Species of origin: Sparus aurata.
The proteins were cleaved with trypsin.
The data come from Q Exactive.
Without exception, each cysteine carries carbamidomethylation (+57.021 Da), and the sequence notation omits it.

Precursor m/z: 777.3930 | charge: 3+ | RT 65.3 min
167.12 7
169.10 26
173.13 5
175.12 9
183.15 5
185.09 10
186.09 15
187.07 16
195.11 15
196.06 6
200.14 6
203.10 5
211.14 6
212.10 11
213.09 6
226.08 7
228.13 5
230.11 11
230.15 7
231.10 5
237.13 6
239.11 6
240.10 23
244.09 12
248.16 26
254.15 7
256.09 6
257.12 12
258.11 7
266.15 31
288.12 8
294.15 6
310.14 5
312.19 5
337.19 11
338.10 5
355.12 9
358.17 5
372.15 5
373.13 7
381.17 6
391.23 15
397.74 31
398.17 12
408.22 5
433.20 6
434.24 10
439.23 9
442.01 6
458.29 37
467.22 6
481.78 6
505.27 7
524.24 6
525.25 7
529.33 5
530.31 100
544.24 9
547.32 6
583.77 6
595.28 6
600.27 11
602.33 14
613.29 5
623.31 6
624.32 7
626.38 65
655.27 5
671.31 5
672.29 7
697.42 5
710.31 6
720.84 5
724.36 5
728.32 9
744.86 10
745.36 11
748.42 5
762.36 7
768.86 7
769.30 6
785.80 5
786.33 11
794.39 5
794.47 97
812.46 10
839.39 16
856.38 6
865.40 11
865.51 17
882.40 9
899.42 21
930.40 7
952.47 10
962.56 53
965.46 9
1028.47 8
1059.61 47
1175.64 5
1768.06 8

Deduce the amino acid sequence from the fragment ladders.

The precursor is at m/z 777.3930, its charge is 3+, and its neutral mass is 2329.157 Da.

y series (read from the C-terminus; start 19.018, water plus a proton):
y2 248.16: +229.14 = possibly K + T
y4 458.29: +210.13 = possibly L/I + P
y5 529.33: +71.04 = A
y6 626.38: +97.05 = P
y7 697.42: +71.04 = A
y8 794.47: +97.05 = P
y9 865.51: +71.04 = A
y10 962.56: +97.05 = P
y11 1059.61: +97.05 = P
From the final y ion to the whole peptide (MH+): 1270.55 = a stretch of undetermined residues

Take a proton (1.007) as the start and read the b series from the N-terminus:
b 187.07: +186.06 = possibly W, or A + D, or E + G
b 288.12: +101.05 = T
b 544.24: +256.12 = perhaps Q + Q
b 672.29: +128.05 = Q
b 786.33: +114.04 = N
b 899.42: +113.09 = L/I
b 1028.47: +129.05 = E

Given the precursor mass, the b ion at 1028.47 and the y ion at 1059.61 break bonds that are 243.09 apart: possibly D + Q, or E + N, or G + W

Sequence with mass gaps: [gap 186.06]T[gap 256.12]QNLE[gap 243.09]PPAPAPA[gap 210.13][gap 229.14]. Leu and Ile weigh the same, so both are written L.

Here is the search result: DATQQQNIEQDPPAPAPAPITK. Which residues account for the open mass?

The gap of 186.06 is DA, calculated 186.064.
The gap of 256.12 is QQ, calculated 256.117.
The gap of 243.09 is QD, calculated 243.086.
The gap of 210.13 is PI, calculated 210.137.
The gap of 229.14 is TK, calculated 229.143.
Whole peptide: calculated 2329.155 Da, measured 2329.157.

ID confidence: secure
Peak labels:
mz,ion
248.16,y2
458.29,y4
529.33,y5
626.38,y6
697.42,y7
794.47,y8
397.74,y8^2
865.51,y9
962.56,y10
481.78,y10^2
1059.61,y11
530.31,y11^2
187.07,b2
288.12,b3
544.24,b5
672.29,b6
786.33,b7
899.42,b8
1028.47,b9
230.15,y2-18
398.17,b4-18
655.27,b6-17
769.30,b7-17
882.40,b8-17
167.12,int PP-28
169.10,int PA
183.15,int PI-28
185.09,int DP-28
195.11,int PP
200.14,int NI-28
211.14,int PI
212.10,int TQ-18
213.09,int DP
228.13,int NI
230.11,int TQ
240.10,int EQ-18
244.09,int QD
257.12,int QQ
258.11,int EQ
266.15,int PPA
310.14,int DPP
312.19,int PIT
337.19,int PAPA
355.12,int EQD-18
358.17,int TQQ
373.13,int EQD
381.17,int DPPA
434.24,int PPAPA
505.27,int PAPAPA
547.32,int PAPAPI